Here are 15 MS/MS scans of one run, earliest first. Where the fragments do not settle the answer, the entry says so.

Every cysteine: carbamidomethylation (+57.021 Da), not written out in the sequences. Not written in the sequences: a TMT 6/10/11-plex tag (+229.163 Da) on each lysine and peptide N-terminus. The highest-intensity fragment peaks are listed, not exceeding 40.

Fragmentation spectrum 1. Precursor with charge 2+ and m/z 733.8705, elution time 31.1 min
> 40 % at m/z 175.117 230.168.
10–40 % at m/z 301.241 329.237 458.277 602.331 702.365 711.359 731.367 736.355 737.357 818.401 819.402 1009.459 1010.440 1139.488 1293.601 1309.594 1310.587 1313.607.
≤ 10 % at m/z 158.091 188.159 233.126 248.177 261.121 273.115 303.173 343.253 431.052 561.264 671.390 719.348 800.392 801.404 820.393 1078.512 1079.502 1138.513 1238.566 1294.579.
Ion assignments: y1 175.117, y6 736.355, y9 1009.459, b1 329.237, b2 458.277, b4 602.331, b5 731.367, b6 818.401, b8 1078.512, y1-NH3 158.091, y2-NH3 273.115, b6-H2O 800.392, a1 301.241, whole tag 230.168
Matches: {"VEGSESPYVDR": "99%"}
Theoretical neutral mass: 1465.7252 Da; Explained intensity: 49%; Protein's organism: Mus musculus

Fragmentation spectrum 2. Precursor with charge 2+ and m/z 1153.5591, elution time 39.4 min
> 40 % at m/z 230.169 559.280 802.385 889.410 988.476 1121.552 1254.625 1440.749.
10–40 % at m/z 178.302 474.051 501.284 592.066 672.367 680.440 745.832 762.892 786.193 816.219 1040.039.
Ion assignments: y5 559.280, y6 672.367, b5 802.385, b6 889.410, b7 988.476, y12-CH4SO 1254.625, prec-CH4SO 2+ 1121.552, whole tag 230.169
Matches: {"TNQNDSVPETAM(ox)TLPSEAR": "90%"}
Theoretical neutral mass: 2305.1059 Da; Explained intensity: 63%; Protein's organism: Mus musculus

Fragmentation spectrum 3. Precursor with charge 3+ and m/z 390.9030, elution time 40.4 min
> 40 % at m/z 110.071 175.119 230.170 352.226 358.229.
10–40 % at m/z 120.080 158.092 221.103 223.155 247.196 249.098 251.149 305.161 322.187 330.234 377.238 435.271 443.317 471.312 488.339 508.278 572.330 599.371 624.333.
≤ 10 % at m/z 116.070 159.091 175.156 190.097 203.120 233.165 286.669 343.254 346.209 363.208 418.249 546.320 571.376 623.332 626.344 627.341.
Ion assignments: y1 175.119, y2 322.187, y3 435.271, y4 572.330, y4 2+ 286.669, b1 358.229, b2 471.312, b3 599.371, y1-NH3 158.092, y2-NH3 305.161, y3-NH3 418.249, a1 330.234, a2 443.317, a3 571.376, internal-HI-CO 223.155, internal-HI 251.149, immonium H 110.071, immonium F 120.080, whole tag 230.170
Matches: {"QLQHIFR": "99%"}
Theoretical neutral mass: 1169.6872 Da; Explained intensity: 67%; Protein's organism: Mus musculus

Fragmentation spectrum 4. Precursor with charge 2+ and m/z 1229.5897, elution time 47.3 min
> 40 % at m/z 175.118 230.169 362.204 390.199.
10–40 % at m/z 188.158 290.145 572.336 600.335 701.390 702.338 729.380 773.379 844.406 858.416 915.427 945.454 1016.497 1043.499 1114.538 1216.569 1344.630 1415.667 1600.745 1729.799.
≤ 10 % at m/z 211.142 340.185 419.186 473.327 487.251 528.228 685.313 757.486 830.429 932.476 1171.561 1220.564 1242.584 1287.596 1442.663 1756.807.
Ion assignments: y1 175.118, y2 290.145, y3 419.186, y6 702.338, y7 773.379, y8 844.406, y9 945.454, y10 1016.497, y12 1216.569, y13 1287.596, y14 1344.630, y15 1415.667, y17 1600.745, y18 1729.799, b1 390.199, b2 487.251, b3 600.335, b4 729.380, b5 858.416, b6 915.427, b7 1043.499, b8 1114.538, b9 1171.561, b10 1242.584, b12 1442.663, b16 1756.807, y6-NH3 685.313, a1 362.204, a3 572.336, prec-H2O 2+ 1220.564, internal-PL 211.142, internal-PLE 340.185, internal-PSVED 528.228, whole tag 230.169
Matches: {"CPLEEGQAGAAEATAAPSVEDR": "99%"}
Theoretical neutral mass: 2457.1645 Da; Explained intensity: 93%; Protein's organism: Mus musculus

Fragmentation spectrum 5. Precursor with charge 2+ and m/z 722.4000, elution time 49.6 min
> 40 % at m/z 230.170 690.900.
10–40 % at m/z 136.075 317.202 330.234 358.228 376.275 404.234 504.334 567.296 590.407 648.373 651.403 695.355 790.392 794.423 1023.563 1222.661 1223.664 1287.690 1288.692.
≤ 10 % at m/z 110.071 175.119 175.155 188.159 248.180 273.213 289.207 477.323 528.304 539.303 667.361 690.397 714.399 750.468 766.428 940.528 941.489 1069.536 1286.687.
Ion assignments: y1 376.275, y2 477.323, y3 590.407, b1 358.228, y7-NH3 1069.536, b5-CH4SO 790.392, a1 330.234, prec-CH4SO 2+ 690.397, whole tag 230.170
Matches: {"QM(ox)SFDLTK": "98%"}
Theoretical neutral mass: 1442.7845 Da; Explained intensity: 35%
Probable second peptide in the scan: SSYQVFQK, 2+, precursor 722.91. Ions: b2 404.234, y2 504.334, b3 567.296, y3 651.403, b4 695.355, y4 750.468, b5 794.423, b6 941.489

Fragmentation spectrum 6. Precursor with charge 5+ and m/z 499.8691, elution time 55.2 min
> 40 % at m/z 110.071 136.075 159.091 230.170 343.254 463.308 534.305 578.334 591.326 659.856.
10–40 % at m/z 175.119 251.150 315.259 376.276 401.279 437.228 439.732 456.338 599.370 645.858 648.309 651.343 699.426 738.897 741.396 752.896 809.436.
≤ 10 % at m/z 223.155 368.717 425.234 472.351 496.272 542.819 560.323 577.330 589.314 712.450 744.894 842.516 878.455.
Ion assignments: y1 376.276, y2 463.308, y3 578.334, y4 741.396, y5 878.455, y5 2+ 439.732, y6 2+ 496.272, y7 2+ 589.314, b1 343.254, b2 456.338, b5 699.426, b8 2+ 534.305, b9 2+ 591.326, b10 2+ 659.856, b11 2+ 752.896, b12 2+ 809.436, y2-H2O 2+ 223.155, y3-H2O 560.323, b10-NH3 2+ 651.343, a1 315.259, internal-LH 251.150, internal-HWL 437.228, immonium H 110.071, immonium Y 136.075, immonium W 159.091, whole tag 230.170
Matches: {"ILAGDRPDNHWLHYDSK": "65%", "IIAGDRPDNHWLHYDSK": "35%"}
The I/L forms fit the peaks equally well.

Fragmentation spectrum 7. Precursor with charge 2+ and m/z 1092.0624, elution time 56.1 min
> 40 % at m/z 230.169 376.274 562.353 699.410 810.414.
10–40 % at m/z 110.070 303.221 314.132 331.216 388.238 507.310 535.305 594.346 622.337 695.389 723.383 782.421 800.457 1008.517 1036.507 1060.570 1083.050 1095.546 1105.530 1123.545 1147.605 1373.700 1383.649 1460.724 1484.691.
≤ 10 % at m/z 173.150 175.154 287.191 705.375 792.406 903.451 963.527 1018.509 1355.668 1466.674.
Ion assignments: y1 376.274, y2 562.353, y3 699.410, y4 800.457, y5 963.527, y6 1060.570, y7 1147.605, y9 1373.700, y10 1460.724, b1 331.216, b2 388.238, b3 535.305, b4 622.337, b5 723.383, b6 810.414, b8 1036.507, b9 1123.545, b11 1383.649, b12 1484.691, b5-H2O 705.375, b6-H2O 792.406, b9-H2O 1105.530, a1 303.221, a3 507.310, a4 594.346, a5 695.389, a6 782.421, a8 1008.517, a9 1095.546, a11 1355.668, prec-H2O 2+ 1083.050, internal-SPE 314.132, immonium H 110.070, whole tag 230.169
Matches: {"TGFSTSPESPYTHWK": "99%"}
Theoretical neutral mass: 2182.1101 Da; Explained intensity: 95%

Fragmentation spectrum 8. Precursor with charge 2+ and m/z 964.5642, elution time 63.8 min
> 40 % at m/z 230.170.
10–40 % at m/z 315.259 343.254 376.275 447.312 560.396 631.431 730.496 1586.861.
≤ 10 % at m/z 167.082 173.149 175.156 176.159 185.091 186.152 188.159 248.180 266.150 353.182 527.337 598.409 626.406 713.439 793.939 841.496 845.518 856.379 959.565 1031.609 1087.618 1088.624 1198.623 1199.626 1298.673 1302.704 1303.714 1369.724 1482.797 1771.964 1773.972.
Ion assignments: y1 376.275, y2 447.312, y3 560.396, y4 631.431, y5 730.496, y6 845.518, y7 959.565, y9 1087.618, y11 1302.704, b1 343.254, b3 527.337, b4 626.406, b5 713.439, b6 841.496, b10 1198.623, a1 315.259, a4 598.409, internal-PS-H2O 167.082, internal-PS 185.091, whole tag 230.170, y9 isotope 1088.624, b10 isotope 1199.626
Matches: {"LPSVSQGANDVALAK": "99%"}
Theoretical neutral mass: 1927.1144 Da; Explained intensity: 82%; Protein's organism: Mus musculus

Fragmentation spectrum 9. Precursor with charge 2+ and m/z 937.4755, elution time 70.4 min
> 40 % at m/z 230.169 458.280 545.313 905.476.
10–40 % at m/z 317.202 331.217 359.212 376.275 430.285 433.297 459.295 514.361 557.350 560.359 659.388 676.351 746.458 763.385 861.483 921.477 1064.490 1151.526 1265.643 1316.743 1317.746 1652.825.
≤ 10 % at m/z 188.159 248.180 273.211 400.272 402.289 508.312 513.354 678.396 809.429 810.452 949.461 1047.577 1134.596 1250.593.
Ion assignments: y1 376.275, y5 810.452, b1 317.202, b2 430.285, b3 545.313, b4 676.351, b5 763.385, b6 949.461, b7 1064.490, b8 1151.526, b9 1250.593, y3-CH4SO 560.359, y5-CH4SO 746.458, y6-CH4SO 861.483, y8-CH4SO 1134.596, y9-CH4SO 1265.643, a2 402.289, prec-CH4SO 2+ 905.476, whole tag 230.169
Matches: {"SIDMSWDSVTM(ox)K": "99%"}
Theoretical neutral mass: 1872.9367 Da; Explained intensity: 62%

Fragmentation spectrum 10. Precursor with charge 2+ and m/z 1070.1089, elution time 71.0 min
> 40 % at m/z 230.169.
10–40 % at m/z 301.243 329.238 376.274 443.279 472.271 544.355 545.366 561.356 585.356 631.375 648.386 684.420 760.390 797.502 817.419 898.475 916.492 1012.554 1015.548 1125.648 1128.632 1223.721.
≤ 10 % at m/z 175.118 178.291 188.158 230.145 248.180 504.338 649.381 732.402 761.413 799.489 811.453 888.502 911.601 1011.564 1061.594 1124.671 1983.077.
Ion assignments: y1 376.274, y2 504.338, y3 561.356, y4 648.386, y5 811.453, y6 898.475, y7 1011.564, y8 1124.671, y9 1223.721, b1 329.238, b2 443.279, b5 760.390, b6 817.419, b7 916.492, b8 1015.548, b9 1128.632, a1 301.243, a5 732.402, a7 888.502, prec-NH3 2+ 1061.594, whole tag 230.169
Matches: {"VNTSEGVVLLSYSGQK": "99%"}
Theoretical neutral mass: 2138.1989 Da; Explained intensity: 67%
Probable second peptide in the scan: NQLVLIVNESPASPAK, 2+, precursor 1069.63. Ions: b2 472.271, b3 585.356, b4 684.420, b5 797.502, y6 799.489

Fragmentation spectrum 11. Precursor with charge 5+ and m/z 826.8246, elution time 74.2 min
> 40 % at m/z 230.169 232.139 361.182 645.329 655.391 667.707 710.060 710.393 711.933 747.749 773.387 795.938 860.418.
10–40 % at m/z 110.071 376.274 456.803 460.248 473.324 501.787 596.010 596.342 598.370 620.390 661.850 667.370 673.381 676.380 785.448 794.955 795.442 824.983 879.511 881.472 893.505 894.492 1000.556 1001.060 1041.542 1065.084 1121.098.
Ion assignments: y2 232.139, y3 361.182, y4 460.248, y6 645.329, y7 773.387, y8 860.418, b6 2+ 598.370, b7 2+ 655.391, b8 2+ 711.933, b10 2+ 824.983, b11 2+ 893.505, b11 3+ 596.010, b13 2+ 1000.556, b13 3+ 667.370, b14 3+ 710.060, b15 3+ 747.749, b16 3+ 785.448, immonium H 110.071, whole tag 230.169, b11 3+ isotope 596.342, b14 3+ isotope 710.393, b13 2+ isotope 1001.060
Matches: {"KPLNFHNLPEHVDQLLQVDSEDNESQGQVEGR": "90%"}
Theoretical neutral mass: 4129.0870 Da; Explained intensity: 62%; Protein's organism: Mus musculus

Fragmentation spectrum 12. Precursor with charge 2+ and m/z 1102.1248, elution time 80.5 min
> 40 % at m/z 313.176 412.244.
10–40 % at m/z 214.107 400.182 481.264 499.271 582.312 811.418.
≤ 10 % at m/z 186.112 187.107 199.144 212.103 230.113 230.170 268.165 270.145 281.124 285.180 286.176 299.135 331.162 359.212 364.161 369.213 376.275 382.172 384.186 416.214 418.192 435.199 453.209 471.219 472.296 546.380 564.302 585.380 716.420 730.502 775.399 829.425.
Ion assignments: y1 376.275, y3 546.380, y5 730.502, b1 359.212, b2 472.296, b3 585.380, b4 716.420, whole tag 230.170
Matches: {"ELLMNGTSPTAEAIGLK": "90%"}
Theoretical neutral mass: 2202.2336 Da; Explained intensity: 11%; Protein's organism: Mus musculus

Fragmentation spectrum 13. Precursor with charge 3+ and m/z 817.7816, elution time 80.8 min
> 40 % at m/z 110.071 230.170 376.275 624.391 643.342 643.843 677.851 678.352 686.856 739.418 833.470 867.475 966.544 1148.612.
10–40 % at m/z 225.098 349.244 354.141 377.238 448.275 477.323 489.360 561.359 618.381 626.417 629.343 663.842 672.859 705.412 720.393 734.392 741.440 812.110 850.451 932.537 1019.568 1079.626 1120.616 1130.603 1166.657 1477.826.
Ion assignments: y1 376.275, y2 477.323, y3 624.391, y4 739.418, y5 867.475, y6 966.544, y7 1079.626, y8 1166.657, b1 377.238, b2 448.275, b3 561.359, b4 618.381, b5 705.412, b6 833.470, b7 932.537, b8 1019.568, b9 1148.612, b10 2+ 643.342, b11 2+ 686.856, y5-NH3 850.451, b9-H2O 1130.603, b11-H2O 2+ 677.851, b12-H2O 2+ 734.392, a1 349.244, a9 1120.616, prec-NH3 3+ 812.110, internal-HS 225.098, internal-SEH 354.141, immonium H 110.071, whole tag 230.170, b10 2+ isotope 643.843, b11-H2O 2+ isotope 678.352
Matches: {"FAIGSQVSEHSIVQDFTK": "99%"}
Theoretical neutral mass: 2450.3211 Da; Explained intensity: 90%; Protein's organism: Mus musculus

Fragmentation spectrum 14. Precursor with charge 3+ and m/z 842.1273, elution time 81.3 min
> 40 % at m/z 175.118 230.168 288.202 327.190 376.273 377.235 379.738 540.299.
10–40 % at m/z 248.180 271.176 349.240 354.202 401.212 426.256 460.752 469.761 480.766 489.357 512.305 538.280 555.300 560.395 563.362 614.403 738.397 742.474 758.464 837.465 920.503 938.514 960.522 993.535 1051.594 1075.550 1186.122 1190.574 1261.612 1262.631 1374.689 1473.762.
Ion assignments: y1 175.118, y3 401.212, y4 758.464, y4 2+ 379.738, y6 960.522, y6 2+ 480.766, y7 1075.550, y7 2+ 538.280, y8 1190.574, y9 1261.612, y10 1374.689, y11 1473.762, b1 377.235, b2 540.299, b4 738.397, b5 837.465, b6 938.514, b7 1051.594, b6-H2O 920.503, a1 349.240, a2 512.305, whole tag 230.168
Matches: {"FYPTVTIVIADDSDKPER": "99%"}
Theoretical neutral mass: 2523.3626 Da; Explained intensity: 64%; Protein's organism: Mus musculus

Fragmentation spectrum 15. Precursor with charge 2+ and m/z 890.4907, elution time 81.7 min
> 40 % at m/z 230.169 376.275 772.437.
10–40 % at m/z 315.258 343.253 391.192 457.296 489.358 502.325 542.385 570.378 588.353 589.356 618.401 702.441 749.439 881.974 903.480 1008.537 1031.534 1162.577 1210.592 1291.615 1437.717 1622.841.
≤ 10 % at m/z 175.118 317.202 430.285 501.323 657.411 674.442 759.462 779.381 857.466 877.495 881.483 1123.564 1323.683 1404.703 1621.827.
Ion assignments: y1 376.275, y2 489.358, y3 618.401, y4 749.439, y5 877.495, y6 1008.537, y7 1123.564, y8 1210.592, y9 1323.683, y10 1437.717, b1 343.253, b2 457.296, b3 570.378, b4 657.411, b5 772.437, b6 903.480, b7 1031.534, b8 1162.577, b9 1291.615, b10 1404.703, a1 315.258, a3 542.385, prec-H2O 2+ 881.483, prec-NH3 2+ 881.974, whole tag 230.169
Matches: {"INLSDMQMEIK": "99%"}
Theoretical neutral mass: 1778.9676 Da; Explained intensity: 77%; Protein's organism: Mus musculus

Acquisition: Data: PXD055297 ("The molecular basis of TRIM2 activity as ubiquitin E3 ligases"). The study's record names Homo sapiens and Mus musculus. Experimental condition: method: TMT isobaric labelling, high pH reversed-phase fractionation, nanoLC-MS/MS DDA; fraction: fraction 3. For digestion, trypsin was used. Fragmented by HCD.